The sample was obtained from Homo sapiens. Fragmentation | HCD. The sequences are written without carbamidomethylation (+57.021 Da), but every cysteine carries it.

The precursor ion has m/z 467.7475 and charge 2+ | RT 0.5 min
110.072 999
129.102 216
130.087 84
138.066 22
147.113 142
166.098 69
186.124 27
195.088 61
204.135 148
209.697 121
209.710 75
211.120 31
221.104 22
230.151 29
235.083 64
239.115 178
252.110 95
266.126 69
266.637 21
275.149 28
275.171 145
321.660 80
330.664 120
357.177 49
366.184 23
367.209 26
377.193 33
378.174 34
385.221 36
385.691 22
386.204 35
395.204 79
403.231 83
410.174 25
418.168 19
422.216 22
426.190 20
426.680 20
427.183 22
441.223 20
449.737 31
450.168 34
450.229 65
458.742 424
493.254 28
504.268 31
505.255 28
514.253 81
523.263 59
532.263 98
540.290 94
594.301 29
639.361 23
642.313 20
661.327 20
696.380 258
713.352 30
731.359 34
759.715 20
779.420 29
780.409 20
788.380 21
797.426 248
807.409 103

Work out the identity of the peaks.
147.11 y1; 204.14 y2; 275.17 y3; 403.23 y4; 540.29 y5; 639.36 y6; 696.38 y7; 797.43 y8; 239.12 b2; 395.20 b4; 532.26 b5; 266.64 b5^2; 330.66 b6^2; 731.36 b7; 366.18 b7^2; 788.38 b8; 129.10 y1-18; 130.09 y1-17; 186.12 y2-18; 385.22 y4-18; 386.20 y4-17; 523.26 y5-17; 779.42 y8-18; 780.41 y8-17; 221.10 b2-18; 377.19 b4-18; 514.25 b5-18; 642.31 b6-18; 321.66 b6-18^2; 713.35 b7-18; 357.18 b7-18^2; 385.69 b8-18^2; 211.12 a2; 367.21 a4; 504.27 a5; 458.74 p-18^2; 266.13 HQ internal; 422.22 GVHQ internal; 110.07 immonium H

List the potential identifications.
{"HTGVHQAGK": "99%"}

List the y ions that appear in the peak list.
y1, y2, y3, y4, y5, y6, y7 and y8.

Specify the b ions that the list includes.
b2, b4, b5, b6, b7 and b8.

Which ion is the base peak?
That's immonium H at m/z 110.072, in other words the immonium ion of histidine.

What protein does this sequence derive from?
Suprabasin (SBSN, Q6UWP8), residues 481 to 489.